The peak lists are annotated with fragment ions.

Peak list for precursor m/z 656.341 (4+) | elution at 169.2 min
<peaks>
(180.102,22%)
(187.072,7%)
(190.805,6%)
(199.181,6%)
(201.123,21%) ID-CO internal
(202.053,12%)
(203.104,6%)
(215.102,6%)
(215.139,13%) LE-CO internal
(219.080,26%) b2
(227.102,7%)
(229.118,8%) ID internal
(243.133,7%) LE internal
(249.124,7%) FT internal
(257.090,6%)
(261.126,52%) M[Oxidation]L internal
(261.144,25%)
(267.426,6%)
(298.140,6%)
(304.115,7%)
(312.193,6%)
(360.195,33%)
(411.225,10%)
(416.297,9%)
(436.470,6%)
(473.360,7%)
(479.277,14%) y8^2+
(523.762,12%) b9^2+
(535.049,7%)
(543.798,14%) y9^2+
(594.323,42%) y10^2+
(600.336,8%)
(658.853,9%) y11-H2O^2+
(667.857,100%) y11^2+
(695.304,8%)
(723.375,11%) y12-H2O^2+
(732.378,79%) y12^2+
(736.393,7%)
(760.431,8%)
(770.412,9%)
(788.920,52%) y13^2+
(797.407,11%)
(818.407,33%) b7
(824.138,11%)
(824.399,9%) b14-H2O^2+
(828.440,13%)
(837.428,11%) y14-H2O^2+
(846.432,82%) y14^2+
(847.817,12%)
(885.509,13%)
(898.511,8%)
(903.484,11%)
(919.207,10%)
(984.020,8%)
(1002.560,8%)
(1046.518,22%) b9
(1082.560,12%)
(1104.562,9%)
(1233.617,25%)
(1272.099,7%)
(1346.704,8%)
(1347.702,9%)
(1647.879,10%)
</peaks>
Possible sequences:
  AM[Oxidation]LKTEQIDLEFTEEAIREIAR (prob. 0.90)
PTMs: oxidation on M2
Molecular formula: C113H188N30O39S
Theoretical neutral mass: 2621.3371 Da
Matched intensity: 59%
Backbone bonds with an ion: 9 of 21
Protein: ATP-dependent protease ATPase subunit HslU (hslU, Q8KD63)
Species: Chlorobaculum tepidum
Precursor neutral mass: 2621.335 Da
Order taken from the database: A1-M2, L3-Q7, E15-R22

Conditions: This one is from Chlorobaculum tepidum TLS. Conditions of this sample: material: whole cell lysate; time: 40 hours post incubation. Protein cleavage by trypsin. Fragmentation: HCD.